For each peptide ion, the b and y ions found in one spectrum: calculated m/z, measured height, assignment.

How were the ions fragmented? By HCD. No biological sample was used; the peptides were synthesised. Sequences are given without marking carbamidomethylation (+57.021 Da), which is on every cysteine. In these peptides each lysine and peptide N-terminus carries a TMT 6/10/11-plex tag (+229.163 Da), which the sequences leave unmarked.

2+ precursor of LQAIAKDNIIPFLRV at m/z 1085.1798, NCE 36
274.187 <0.070> y2
343.254 <0.490> b1
387.271 <0.060> y3
471.313 <0.500> b2
542.350 <0.480> b3
599.882 <0.180> b7 2+
631.393 <0.680> y5
655.434 <0.340> b4
656.903 <0.230> b8 2+
713.445 <0.380> b9 2+
722.448 <0.060> y10 2+
726.471 <0.150> b5
744.477 <0.160> y6
757.966 <0.070> y11 2+
769.987 <0.520> b10 2+
814.508 <0.100> y12 2+
818.514 <0.050> b11 2+
857.561 <0.070> y7
892.048 <0.100> b12 2+
914.056 <0.110> y14 2+
948.590 <0.060> b13 2+
971.604 <1.000> y8
1026.640 <0.120> b14 2+
1083.729 <0.160> b6
1198.756 <0.560> b7
1312.799 <0.140> b8
1425.883 <0.160> b9
1443.889 <0.080> y10
1514.926 <0.210> y11
1538.967 <0.210> b10
1628.010 <0.090> y12
1699.047 <0.080> y13
1827.105 <0.060> y14

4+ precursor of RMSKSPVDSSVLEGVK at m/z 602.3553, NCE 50
193.639 <0.010> b1 2+
350.216 <0.020> b5 3+
376.276 <1.000> y1
382.567 <0.040> b6 3+
415.590 <0.040> b7 3+
453.932 <0.360> b8 3+
475.344 <0.140> y2
481.305 <0.040> b4 2+
482.943 <0.040> b9 3+
511.953 <0.020> b10 3+
517.312 <0.060> b2
524.820 <0.060> b5 2+
532.366 <0.460> y3
573.347 <0.050> b6 2+
604.344 <0.060> b3
622.881 <0.060> b7 2+
661.408 <0.190> y4
679.890 <0.040> y11 2+
680.395 <0.610> b8 2+
723.406 <0.020> y12 2+
723.911 <0.080> b9 2+
767.427 <0.060> b10 2+
774.492 <0.080> y5

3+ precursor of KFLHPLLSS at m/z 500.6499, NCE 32
106.050 <0.010> y1
193.082 <0.040> y2
306.166 <0.010> y3
367.752 <0.020> b2 2+
424.294 <0.120> b3 2+
492.823 <1.000> b4 2+
516.303 <0.020> y5
541.350 <0.040> b5 2+
597.892 <0.090> b6 2+
654.434 <0.020> b7 2+
847.581 <0.010> b3

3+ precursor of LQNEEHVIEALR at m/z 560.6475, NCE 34
175.119 <0.210> y1
288.203 <0.030> y2
343.254 <0.090> b1
359.240 <0.170> y3
419.251 <0.280> y7 2+
471.313 <0.130> b2
483.772 <0.070> y8 2+
488.283 <0.250> y4
490.754 <1.000> b6 2+
540.288 <0.220> b7 2+
585.356 <0.150> b3
596.830 <0.050> b8 2+
601.367 <0.800> y5
661.351 <0.060> b9 2+
696.870 <0.040> b10 2+
700.435 <0.420> y6
714.398 <0.210> b4
837.494 <0.110> y7
843.441 <0.440> b5
966.537 <0.030> y8
980.500 <0.030> b6

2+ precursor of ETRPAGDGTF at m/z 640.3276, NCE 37
166.086 <0.090> y1
267.134 <0.050> y2
359.213 <0.090> b1
392.729 <0.020> b5 2+
421.240 <0.030> b6 2+
460.260 <0.030> b2
478.754 <1.000> b7 2+
507.264 <0.050> b8 2+
557.788 <0.080> b9 2+
616.362 <0.050> b3
664.294 <0.080> y7
820.395 <0.020> y8
921.442 <0.160> y9
956.500 <0.020> b7
1013.521 <0.020> b8